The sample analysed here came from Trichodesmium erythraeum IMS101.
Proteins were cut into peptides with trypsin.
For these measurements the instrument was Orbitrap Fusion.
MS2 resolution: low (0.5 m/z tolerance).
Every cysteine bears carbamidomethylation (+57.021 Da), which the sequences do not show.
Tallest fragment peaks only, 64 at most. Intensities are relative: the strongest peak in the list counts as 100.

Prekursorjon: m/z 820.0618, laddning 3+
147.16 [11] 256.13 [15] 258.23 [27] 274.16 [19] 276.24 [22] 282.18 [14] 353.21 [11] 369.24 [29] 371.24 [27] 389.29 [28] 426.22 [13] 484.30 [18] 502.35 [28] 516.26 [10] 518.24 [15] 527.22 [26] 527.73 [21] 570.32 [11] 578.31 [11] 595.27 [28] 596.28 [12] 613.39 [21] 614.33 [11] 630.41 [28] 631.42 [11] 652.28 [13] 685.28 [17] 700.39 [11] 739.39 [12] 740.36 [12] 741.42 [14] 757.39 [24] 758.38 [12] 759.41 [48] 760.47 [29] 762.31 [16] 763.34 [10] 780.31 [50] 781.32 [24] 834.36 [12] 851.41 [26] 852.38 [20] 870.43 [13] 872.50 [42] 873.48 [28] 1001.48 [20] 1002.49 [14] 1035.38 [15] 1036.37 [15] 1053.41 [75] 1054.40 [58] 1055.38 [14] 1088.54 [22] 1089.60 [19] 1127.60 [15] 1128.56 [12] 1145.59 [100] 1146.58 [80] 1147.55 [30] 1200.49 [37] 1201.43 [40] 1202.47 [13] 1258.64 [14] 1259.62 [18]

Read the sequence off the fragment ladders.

Taking the precursor at m/z 820.0618 with its charge of 3+, we get a neutral mass of 2457.164 Da.

y ladder as read from the C-terminus, with water plus a proton (19.018) as the base:
y1 147.16: +128.14 = K/Q
y2 276.24: +129.08 = E
y3 389.29: +113.05 = L/I
y4 502.35: +113.06 = L/I
y5 630.41: +128.06 = K/Q
y6 759.41: +129.00 = E
y7 872.50: +113.09 = L/I
y8 1001.48: +128.98 = E
y9 1088.54: +87.06 = S
y10 1145.59: +57.05 = G
y11 1258.64: +113.05 = L/I
Final y -> MH+: 1199.53 = a gap that this step does not resolve

b ions read from the N-terminal end; the starting point is a proton (1.007):
b? 282.18: +281.17 = a gap that this step does not resolve
b? 369.24: +87.06 = S
b? 595.27: +226.03 = a gap that could be E + P, or L/I + L/I
b? 652.28: +57.01 = G
b? 780.31: +128.03 = K/Q
b? 851.41: +71.10 = A
b? 1053.41: +202.00 = a gap that could be A + M, or D + S, or T + T
b? 1200.49: +147.08 = F

That gives [281.17 Da]S[226.03 Da]G(K/Q)A[202.00 Da]FLGSELE(K/Q)LLE(K/Q); these steps do not settle the rest. Mass does not tell L from I, so L stands for either.

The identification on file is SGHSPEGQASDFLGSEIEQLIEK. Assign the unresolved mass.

SGH accounts for the 281.17 gap (calc. 281.112).
PE accounts for the 226.03 gap (calc. 226.095).
SD accounts for the 202.00 gap (calc. 202.059).
Calculated mass 2457.166 Da; observed 2457.164 Da.

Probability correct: 99%
Interpreted peaks: 147.16 is y1; 276.24 is y2; 282.18 is b3; 369.24 is b4; 371.24 is y3-18; 389.29 is y3; 426.22 is b9^2; 484.30 is y4-18; 502.35 is y4; 518.24 is b11-18^2; 527.22 is b11^2; 595.27 is b6; 596.28 is b6 13C; 613.39 is y5-17; 614.33 is y5-17 13C; 630.41 is y5; 631.42 is y5 13C; 652.28 is b7; 741.42 is y6-18; 759.41 is y6; 760.47 is y6 13C; 762.31 is b8-18; 780.31 is b8; 781.32 is b8 13C; 834.36 is b9-17; 851.41 is b9; 872.50 is y7; 873.48 is y7 13C; 1001.48 is y8; 1002.49 is y8 13C; 1035.38 is b11-18 or b20^2; 1053.41 is b11; 1054.40 is b11 13C; 1088.54 is y9; 1089.60 is y9 13C; 1127.60 is y10-18; 1145.59 is y10; 1146.58 is y10 13C; 1200.49 is b12; 1258.64 is y11